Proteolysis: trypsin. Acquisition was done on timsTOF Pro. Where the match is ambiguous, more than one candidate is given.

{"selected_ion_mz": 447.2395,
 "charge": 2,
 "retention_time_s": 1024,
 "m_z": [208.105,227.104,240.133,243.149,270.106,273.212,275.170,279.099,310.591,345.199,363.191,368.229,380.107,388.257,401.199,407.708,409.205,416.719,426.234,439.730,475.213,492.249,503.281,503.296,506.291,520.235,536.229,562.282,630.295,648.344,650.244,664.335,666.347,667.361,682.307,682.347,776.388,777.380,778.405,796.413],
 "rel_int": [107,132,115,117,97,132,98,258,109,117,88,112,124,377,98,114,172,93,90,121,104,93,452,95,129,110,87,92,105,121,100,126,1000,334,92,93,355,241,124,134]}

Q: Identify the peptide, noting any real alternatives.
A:
  VAGYDIAGK (98%)

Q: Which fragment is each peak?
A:
y3 +AGK 275.17
y4 +I 388.26
y5 +D 503.28
y6 +Y 666.35
y6-H2O 648.34
y8-H2O 776.39
y8-NH3 777.38